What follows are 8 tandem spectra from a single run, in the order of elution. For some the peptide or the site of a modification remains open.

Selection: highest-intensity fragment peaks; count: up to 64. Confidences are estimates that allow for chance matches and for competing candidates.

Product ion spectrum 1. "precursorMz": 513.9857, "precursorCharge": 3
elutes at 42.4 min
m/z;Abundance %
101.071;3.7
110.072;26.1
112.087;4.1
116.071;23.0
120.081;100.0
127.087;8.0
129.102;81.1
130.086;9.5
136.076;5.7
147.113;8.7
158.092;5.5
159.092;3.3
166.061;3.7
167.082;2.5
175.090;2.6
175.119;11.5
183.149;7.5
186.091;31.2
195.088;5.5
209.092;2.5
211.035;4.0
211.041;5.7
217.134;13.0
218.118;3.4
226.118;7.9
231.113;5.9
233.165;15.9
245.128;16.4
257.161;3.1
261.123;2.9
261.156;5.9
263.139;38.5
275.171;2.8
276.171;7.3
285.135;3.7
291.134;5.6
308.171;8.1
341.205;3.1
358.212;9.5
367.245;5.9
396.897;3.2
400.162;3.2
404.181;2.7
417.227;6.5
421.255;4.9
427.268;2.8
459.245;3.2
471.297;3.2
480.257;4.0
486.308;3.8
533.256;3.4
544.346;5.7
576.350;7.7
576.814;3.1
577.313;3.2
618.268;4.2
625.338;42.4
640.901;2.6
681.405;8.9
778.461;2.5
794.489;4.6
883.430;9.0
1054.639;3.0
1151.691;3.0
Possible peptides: {"LFKPFIIHGLINK": "near certain"}
PTMs: none
Molecular formula: C77H122N18O15
Intensity explained: 48%
Stretches of unproven order: L1-F2, F5-I6, G9-N12
Peak annotations: 120.08 [immonium F], 129.10 [y1-H2O], 110.07 [immonium H], 233.17 [a2], 358.21 [PFI internal], 130.09 [y1-NH3], 681.41 [y6], 147.11 [y1], 308.17 [IHG internal], 576.35 [y10^2+], 261.16 [b2], 544.35 [y5], 421.26 [IIHG internal], 794.49 [y7], 486.31 [b4], 471.30 [PFII internal], 341.21 [y6^2+], 1054.64 [y9], 1151.69 [y10], 427.27 [y11^3+]

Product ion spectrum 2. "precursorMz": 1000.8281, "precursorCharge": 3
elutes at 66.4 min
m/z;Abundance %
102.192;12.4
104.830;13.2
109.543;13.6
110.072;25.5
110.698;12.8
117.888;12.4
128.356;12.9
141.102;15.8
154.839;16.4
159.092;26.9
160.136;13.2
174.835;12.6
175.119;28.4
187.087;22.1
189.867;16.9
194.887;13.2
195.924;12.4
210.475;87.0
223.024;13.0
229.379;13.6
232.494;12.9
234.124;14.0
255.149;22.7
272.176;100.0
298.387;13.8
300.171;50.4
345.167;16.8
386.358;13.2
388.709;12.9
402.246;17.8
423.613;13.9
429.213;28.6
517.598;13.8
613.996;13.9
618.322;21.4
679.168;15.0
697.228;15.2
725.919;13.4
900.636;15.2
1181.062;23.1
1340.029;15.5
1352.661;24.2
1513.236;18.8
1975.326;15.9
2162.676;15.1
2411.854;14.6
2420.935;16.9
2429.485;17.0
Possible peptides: {"WIEVLGAGILHPQVMANM(+15.99)GFSDTDNIR": "long shot", "WIEVLGAGILHPQVM(+15.99)ANMGFSDTDNIR": "long shot"}
These differ only in where the modification sits.
Peak annotations for the leading candidate: 272.18 [a2], 300.17 [b2], 429.21 [b3], 175.12 [y1], 159.09 [immonium W], 110.07 [immonium H], 618.32 [y5], 402.25 [y3]

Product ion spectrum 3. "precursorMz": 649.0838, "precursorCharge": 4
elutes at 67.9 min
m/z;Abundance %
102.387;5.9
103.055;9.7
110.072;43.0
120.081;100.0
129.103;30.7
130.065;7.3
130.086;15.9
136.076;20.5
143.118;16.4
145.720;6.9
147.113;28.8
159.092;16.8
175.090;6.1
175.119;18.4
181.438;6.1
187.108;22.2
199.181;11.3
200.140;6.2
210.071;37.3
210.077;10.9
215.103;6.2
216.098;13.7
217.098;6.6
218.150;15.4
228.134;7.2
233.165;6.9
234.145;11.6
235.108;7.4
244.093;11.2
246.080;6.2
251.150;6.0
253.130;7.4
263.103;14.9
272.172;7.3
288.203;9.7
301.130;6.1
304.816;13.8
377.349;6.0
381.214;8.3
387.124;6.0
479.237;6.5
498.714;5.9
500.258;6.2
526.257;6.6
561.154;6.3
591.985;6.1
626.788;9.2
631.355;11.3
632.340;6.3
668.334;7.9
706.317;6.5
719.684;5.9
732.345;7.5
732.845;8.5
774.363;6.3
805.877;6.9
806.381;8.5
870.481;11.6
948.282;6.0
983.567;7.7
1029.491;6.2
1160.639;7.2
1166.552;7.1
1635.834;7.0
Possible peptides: {"KWLLNTNLFDVDQLM(+15.99)DHLFSK": "very likely"}
PTMs: oxidation on M15
Molecular formula: C119H181N29O34S
Intensity explained: 41%
Stretches of unproven order: K1-N7, D10-D16, H17-L18
Peak annotations: 120.08 [immonium F], 110.07 [immonium H], 129.10 [y1-H2O], 147.11 [y1], 159.09 [immonium W], 130.09 [y1-NH3], 234.15 [y2], 870.48 [b7], 631.36 [y5], 732.85 [y12^2+ 13C], 806.38 [y13^2+ 13C], 381.21 [y3], 983.57 [b8], 732.35 [y12^2+], 805.88 [y13^2+]

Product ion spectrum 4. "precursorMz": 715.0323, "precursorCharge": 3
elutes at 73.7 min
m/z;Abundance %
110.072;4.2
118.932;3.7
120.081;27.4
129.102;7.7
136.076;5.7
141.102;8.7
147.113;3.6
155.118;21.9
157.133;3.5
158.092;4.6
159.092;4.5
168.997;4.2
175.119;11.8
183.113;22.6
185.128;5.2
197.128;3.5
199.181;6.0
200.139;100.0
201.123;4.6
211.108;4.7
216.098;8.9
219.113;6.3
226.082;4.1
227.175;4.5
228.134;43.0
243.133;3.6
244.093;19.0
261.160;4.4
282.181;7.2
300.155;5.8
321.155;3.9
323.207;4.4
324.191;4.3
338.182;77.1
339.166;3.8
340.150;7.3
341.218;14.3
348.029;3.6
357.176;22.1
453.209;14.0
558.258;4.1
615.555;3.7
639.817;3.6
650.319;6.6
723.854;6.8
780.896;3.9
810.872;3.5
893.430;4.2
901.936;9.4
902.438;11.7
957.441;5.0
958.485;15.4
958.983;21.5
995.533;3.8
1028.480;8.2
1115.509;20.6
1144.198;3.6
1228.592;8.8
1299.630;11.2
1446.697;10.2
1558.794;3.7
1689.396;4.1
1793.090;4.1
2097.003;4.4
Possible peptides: {"NLLNELFALSANKFDDYR": "near certain"}
PTMs: none
Molecular formula: C97H147N25O30
Intensity explained: 82%
Stretches of unproven order: N1-L2, N4-L6, N12-D15
Peak annotations: 200.14 [a2], 338.18 [y2], 228.13 [b2], 120.08 [immonium F], 183.11 [LS-H2O internal], 357.18 [LNE internal], 958.98 [y16^2+ 13C], 1115.51 [y9], 244.09 [NE internal], 958.49 [y16^2+], 341.22 [b3], 453.21 [y3], 175.12 [y1], 902.44 [y15^2+ 13C], 1299.63 [y11], 1446.70 [y12], 901.94 [y15^2+], 216.10 [NE-CO internal], 1228.59 [y10], 1028.48 [y8], 723.85 [y12^2+], 650.32 [y11^2+], 219.11 [FA internal], 199.18 [LL-CO internal], 136.08 [immonium Y], 185.13 [AL internal], 957.44 [y7], 211.11 [b2-NH3], 158.09 [y1-NH3], 201.12 [LS internal], 227.18 [LL internal], 323.21 [b3-H2O], 261.16 [LF internal], 324.19 [b3-NH3], 893.43 [y15-NH3^2+], 558.26 [y9^2+], 226.08 [NE-H2O internal], 321.16 [y2-NH3], 339.17 [LNE-H2O internal], 243.13 [EL internal], 157.13 [AL-CO internal]

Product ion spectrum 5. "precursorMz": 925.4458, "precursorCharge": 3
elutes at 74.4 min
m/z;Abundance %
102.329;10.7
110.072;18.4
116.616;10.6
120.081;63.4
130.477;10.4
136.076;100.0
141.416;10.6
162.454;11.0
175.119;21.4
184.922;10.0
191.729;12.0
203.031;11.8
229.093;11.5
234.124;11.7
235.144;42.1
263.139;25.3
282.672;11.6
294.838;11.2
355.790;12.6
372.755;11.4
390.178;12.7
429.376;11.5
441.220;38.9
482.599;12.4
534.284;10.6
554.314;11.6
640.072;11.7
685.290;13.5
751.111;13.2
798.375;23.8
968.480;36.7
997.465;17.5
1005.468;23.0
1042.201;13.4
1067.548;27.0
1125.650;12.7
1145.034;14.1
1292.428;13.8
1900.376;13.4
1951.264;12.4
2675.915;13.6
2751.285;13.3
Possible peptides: {"VYFNQIQFEYNNFVGLLEDHER": "very likely"}
PTMs: none
Molecular formula: C128H180N32O38
Intensity explained: 57%
Stretches of unproven order: V1-Y2, F3-I6, Q7-F13, G15-L16, E18-D19, H20-E21
Peak annotations: 136.08 [immonium Y], 120.08 [immonium F], 235.14 [a2], 441.22 [y3], 968.48 [y8], 1067.55 [y9], 263.14 [b2], 798.38 [y6], 1005.47 [y16^2+], 175.12 [y1], 110.07 [immonium H], 685.29 [y5], 390.18 [FNQ internal], 229.09 [NN internal]

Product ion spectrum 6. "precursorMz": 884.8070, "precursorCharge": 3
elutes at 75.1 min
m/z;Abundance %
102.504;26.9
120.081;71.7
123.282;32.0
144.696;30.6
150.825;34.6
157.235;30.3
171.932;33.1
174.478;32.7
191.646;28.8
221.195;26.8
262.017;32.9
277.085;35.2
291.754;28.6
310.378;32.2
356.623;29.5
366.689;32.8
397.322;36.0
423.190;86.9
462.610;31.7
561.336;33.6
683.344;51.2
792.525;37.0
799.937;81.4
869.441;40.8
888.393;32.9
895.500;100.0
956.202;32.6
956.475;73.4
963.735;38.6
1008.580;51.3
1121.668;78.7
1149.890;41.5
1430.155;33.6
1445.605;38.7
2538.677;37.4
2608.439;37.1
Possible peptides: {"DTLRPALQLLGTGNFVSSVFIM(+15.99)EK": "very likely"}
PTMs: oxidation on M22
Molecular formula: C119H194N30O36S
Intensity explained: 38%
Stretches of unproven order: D1-Q8, G11-V16, S18-V19, F20-I21, M22-K24
Peak annotations: 895.50 [b8], 423.19 [y3], 1121.67 [b10], 956.48 [y8], 120.08 [immonium F], 1008.58 [b9], 683.34 [y5], 869.44 [y7], 561.34 [b10^2+]

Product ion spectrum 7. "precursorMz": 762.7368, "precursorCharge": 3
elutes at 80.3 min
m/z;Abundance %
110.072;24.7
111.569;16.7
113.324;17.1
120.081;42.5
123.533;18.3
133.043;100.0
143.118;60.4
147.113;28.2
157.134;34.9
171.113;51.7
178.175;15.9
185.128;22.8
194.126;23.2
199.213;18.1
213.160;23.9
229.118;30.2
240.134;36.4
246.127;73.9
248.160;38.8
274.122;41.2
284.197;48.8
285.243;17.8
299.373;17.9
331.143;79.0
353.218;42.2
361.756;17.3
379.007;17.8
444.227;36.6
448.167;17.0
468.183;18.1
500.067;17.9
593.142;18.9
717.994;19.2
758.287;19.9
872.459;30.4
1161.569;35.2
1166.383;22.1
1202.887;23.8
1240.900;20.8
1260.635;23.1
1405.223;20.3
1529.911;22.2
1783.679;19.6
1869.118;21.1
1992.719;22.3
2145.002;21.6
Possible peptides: {"VAC(+57.02)LVAIIDAVSDQHWFLTK": "very likely"}
PTMs: carbamidomethylation on C3
Molecular formula: C105H164N26O29S
Intensity explained: 44%
Stretches of unproven order: V1-A2, A6-A10, S12-L18
Peak annotations: 133.04 [immonium C(cam)], 331.14 [b3], 143.12 [a2], 171.11 [b2], 284.20 [LVA internal], 120.08 [immonium F], 248.16 [y2], 444.23 [b4], 1161.57 [y9], 872.46 [y15^2+], 147.11 [y1], 110.07 [immonium H], 1260.64 [y10], 468.18 [SDQH internal]

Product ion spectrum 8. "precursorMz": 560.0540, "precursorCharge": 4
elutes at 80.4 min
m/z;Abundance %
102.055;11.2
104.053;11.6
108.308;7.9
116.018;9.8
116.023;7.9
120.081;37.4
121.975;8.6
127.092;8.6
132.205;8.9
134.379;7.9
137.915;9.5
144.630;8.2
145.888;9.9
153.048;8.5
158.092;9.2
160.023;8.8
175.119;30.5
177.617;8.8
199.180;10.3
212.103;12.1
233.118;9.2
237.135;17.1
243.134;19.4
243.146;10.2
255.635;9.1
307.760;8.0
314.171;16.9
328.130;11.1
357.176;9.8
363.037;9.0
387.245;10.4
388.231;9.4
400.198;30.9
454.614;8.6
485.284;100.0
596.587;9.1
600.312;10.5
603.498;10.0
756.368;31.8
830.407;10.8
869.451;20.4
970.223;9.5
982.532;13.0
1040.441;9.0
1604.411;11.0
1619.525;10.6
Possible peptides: {"VHYLQDLLLEALSAADPNVR": "very likely"}
PTMs: none
Molecular formula: C100H161N27O31
Intensity explained: 53%
Stretches of unproven order: V1-H2, L4-D6, L9-A15, N18-V19
Peak annotations: 485.28 [y4], 756.37 [b6], 400.20 [b3], 175.12 [y1], 869.45 [b7], 243.13 [LE internal], 237.14 [b2], 314.17 [LEA internal], 982.53 [b8], 212.10 [PN internal], 102.06 [immonium E], 600.31 [y5], 243.15 [y4^2+], 357.18 [LQD internal], 388.23 [y3], 158.09 [y1-NH3]

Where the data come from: Digestion protease: trypsin. Spectra were acquired on Q Exactive.